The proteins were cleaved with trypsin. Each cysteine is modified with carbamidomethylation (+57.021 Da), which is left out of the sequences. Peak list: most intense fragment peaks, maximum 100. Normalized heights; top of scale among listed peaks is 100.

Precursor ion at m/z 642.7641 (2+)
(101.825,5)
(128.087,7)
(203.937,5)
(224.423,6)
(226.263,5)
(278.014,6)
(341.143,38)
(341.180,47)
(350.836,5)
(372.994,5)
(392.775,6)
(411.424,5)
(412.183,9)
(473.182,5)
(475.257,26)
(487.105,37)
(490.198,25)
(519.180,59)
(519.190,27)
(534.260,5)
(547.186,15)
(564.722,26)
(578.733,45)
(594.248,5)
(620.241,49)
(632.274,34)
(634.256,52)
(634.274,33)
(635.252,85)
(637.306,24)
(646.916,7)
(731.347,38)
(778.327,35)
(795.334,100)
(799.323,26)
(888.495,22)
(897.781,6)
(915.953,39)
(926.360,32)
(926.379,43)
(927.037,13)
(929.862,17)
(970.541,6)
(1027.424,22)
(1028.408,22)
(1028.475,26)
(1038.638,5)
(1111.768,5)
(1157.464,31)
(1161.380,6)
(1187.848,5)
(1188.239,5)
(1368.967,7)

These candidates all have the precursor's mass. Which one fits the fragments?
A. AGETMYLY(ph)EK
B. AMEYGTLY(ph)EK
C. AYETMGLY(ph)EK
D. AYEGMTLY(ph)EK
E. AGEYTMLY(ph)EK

Candidate A.

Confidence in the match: high, 99%
Peaks accounted for:
mz,ion
519.190,y3
632.274,y4
795.334,y5
926.379,y6
1027.424,y7
578.733,y8++
490.198,b5
341.143,b4-H2O
635.252,b6-H2O
634.256,p-NH3++